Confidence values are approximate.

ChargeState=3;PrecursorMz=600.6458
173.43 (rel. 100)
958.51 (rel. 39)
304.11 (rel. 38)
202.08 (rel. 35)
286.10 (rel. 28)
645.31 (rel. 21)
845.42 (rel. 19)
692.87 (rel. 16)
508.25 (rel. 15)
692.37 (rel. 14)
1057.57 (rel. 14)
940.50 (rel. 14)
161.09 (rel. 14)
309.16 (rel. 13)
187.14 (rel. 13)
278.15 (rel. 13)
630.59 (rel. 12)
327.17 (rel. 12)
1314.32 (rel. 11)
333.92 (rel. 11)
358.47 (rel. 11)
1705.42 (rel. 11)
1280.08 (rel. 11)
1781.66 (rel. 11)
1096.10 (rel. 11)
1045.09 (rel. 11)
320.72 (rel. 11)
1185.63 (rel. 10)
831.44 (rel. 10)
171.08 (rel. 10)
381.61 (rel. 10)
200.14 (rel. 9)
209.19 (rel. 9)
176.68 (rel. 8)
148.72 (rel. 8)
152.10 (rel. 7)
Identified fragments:
161.09 → a2
171.08 → b2-H2O
278.15 → y2
286.10 → b3-H2O
304.11 → b3
309.16 → internal PTQ-H2O
327.17 → internal PTQ
508.25 → y4
645.31 → y5
692.37 → y12++
692.87 → y12++ isotope
845.42 → y7
940.50 → y8-H2O
958.51 → y8
1057.57 → y9
1185.63 → y10
Proposed peptide: TSDLPTQVLSLHTEMK
Match confidence: 99%
Not ruled out: -
Mods: none
Cleavages seen: 9 of 15
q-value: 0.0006
Organism: Salmo salar
Measured neutral mass: 1798.916 Da

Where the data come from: Proteolytic enzyme: trypsin. Acquired on Orbitrap Fusion with HCD.